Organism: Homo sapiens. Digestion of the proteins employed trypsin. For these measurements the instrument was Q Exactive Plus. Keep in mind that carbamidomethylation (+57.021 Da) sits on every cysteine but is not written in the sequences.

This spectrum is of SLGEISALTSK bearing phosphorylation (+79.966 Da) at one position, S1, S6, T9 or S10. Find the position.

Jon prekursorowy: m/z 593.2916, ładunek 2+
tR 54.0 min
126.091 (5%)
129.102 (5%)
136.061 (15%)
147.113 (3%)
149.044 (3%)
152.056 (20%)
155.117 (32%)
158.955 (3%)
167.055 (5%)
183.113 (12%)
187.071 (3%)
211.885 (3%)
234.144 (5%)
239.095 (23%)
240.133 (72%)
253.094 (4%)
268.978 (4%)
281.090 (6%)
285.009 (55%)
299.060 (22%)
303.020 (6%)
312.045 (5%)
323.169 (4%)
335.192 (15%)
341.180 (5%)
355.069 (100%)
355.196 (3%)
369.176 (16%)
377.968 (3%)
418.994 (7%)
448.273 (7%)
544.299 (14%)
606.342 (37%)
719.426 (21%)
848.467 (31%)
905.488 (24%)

The modification is located at S1, i.e. S(ph)LGEISALTSK. ion(s): y6 at 606.342, y8 at 848.467 and y9 at 905.488 | fits: S1 | does not fit: S6. The modification must be on S1, not on T9, to fit y6 at 606.342, y8 at 848.467 and y9 at 905.488. S1, not S10, is consistent with y6 at 606.342, y8 at 848.467 and y9 at 905.488.

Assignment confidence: 99%
Peak assignments: 147.113 y1; 234.144 y2; 335.192 y3; 448.273 y4; 606.342 y6; 719.426 y7; 848.467 y8; 905.488 y9; 281.090 b2; 129.102 y1-18; 183.113 b2-98; 240.133 b3-98; 369.176 b4-98; 253.094 a2; 544.299 p-98(2+); 187.071 int(GE)